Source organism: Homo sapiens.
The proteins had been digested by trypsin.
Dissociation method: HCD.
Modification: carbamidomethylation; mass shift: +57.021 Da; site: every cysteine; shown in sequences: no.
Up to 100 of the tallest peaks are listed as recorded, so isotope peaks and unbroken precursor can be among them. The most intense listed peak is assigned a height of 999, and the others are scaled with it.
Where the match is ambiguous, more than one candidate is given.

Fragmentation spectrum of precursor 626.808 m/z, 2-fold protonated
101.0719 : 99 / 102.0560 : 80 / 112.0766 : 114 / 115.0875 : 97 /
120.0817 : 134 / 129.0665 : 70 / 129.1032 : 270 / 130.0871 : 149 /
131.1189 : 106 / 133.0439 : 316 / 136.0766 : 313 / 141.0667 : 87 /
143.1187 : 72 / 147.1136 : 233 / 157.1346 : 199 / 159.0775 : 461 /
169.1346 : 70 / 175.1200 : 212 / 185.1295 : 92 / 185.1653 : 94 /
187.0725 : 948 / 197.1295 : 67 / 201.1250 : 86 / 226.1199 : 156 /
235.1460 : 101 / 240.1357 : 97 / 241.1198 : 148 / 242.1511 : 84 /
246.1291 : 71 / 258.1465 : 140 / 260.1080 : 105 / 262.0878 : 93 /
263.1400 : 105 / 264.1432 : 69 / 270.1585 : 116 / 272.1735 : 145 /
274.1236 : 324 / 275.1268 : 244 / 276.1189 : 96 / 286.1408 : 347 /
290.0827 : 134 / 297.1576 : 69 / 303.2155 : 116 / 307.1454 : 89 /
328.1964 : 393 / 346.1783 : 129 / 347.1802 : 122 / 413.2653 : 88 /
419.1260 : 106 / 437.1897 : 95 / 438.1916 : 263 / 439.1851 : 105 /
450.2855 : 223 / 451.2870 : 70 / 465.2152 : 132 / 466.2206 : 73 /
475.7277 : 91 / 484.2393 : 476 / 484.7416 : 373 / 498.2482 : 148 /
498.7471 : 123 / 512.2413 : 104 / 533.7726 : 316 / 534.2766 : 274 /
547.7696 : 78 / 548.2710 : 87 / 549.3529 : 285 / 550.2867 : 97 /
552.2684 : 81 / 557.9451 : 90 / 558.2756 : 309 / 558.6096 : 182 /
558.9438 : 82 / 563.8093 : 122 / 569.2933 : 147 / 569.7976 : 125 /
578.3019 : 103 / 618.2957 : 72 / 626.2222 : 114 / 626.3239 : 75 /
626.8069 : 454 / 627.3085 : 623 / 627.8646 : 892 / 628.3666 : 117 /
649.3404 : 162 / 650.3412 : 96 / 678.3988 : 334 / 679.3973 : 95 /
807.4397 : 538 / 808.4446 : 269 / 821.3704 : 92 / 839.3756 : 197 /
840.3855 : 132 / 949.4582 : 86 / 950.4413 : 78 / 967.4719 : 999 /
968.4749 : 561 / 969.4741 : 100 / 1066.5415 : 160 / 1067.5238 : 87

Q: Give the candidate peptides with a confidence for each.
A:
1. DAVCEQ(deam)VFRK - 99%

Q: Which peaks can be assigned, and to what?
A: 967.4719 is y7, 187.0725 is b2, 627.3085 is precursor 2+ isotope, 968.4749 is y7 isotope, 807.4397 is y6, 484.2393 is y7 2+, 159.0775 is a2, 626.8069 is precursor 2+, 484.7416 is y7 2+ isotope, 286.1408 is b3, 678.3988 is y5, 133.0439 is imm(C(cam)), 533.7726 is y8 2+, 549.3529 is y4, 534.2766 is y8 2+ isotope, 129.1032 is y1-H2O, 808.4446 is y6 isotope, 147.1136 is y1, 450.2855 is y3, 1066.5415 is y8, 130.0871 is y1-NH3, 569.2933 is y9 2+, 258.1465 is a3, 290.0827 is int. CE, 120.0817 is imm(F), 569.7976 is y9 2+ isotope, 303.2155 is y2, 419.1260 is int. CEQ(deam), 260.1080 is int. VC, 969.4741 is y7 2nd isotope, 679.3973 is y5 isotope, 262.0878 is int. CE-CO, 475.7277 is y7-NH3 2+, 949.4582 is y7-H2O, 102.0560 is imm(E), 950.4413 is y7-NH3, 618.2957 is precursor-NH3 2+, 451.2870 is y3 isotope

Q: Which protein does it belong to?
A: Retinol-binding protein 5 (RBP5, P82980), residues 124 to 133.